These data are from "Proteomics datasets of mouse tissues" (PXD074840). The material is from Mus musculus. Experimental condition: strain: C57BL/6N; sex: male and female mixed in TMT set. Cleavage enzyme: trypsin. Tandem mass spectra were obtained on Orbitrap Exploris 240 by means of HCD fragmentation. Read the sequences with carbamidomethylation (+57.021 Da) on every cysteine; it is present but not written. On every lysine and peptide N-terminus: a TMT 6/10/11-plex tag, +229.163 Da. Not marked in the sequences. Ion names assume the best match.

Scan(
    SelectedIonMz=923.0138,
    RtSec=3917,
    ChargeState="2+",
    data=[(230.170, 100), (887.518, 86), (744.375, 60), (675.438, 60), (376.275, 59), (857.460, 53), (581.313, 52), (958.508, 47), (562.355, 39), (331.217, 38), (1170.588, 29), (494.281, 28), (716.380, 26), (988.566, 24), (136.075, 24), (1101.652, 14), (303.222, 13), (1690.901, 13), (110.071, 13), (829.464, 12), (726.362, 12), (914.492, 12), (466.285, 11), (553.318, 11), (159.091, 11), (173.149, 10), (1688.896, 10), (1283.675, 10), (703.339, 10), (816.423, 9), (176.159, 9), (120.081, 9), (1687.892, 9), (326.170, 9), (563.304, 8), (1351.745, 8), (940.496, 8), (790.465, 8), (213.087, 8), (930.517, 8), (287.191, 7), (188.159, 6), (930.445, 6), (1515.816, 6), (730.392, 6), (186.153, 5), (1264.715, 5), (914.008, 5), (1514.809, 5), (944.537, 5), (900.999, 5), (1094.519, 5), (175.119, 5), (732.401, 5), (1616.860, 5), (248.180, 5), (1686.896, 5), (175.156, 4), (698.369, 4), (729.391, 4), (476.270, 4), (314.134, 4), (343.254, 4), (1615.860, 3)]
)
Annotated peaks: 136.075 is immonium Y, 159.091 is immonium W, 213.087 is PD internal, 230.170 is cleaved tag, 303.222 is a1, 314.134 is TPD internal, 326.170 is PDL internal, 331.217 is b1, 376.275 is y1, 466.285 is a2, 476.270 is b2-H2O, 494.281 is b2, 553.318 is a3, 562.355 is y2, 563.304 is b3-H2O, 581.313 is b3, 675.438 is y3, 716.380 is a4, 726.362 is b4-H2O, 744.375 is b4, 790.465 is y4, 829.464 is a5, 857.460 is b5, 887.518 is y5, 914.008 is precursor-H2O²⁺, 914.492 is precursor-NH3²⁺, 930.517 is a6, 940.496 is b6-H2O, 958.508 is b6, 988.566 is y6, 1101.652 is y7, 1170.588 is b8, 1264.715 is y8, 1283.675 is b9, 1351.745 is y9, 1514.809 is y10, 1515.816 is y10+i
Assignment: TYSYLTPDLWK (secure)
Modified residues: only the fixed ones | Calculated monoisotopic mass: 1844.0126 Da | Bond coverage: 10 of 10 | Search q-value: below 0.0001 | Protein: Small ribosomal subunit protein uS5 (Rps2, P25444) | Species: Mus musculus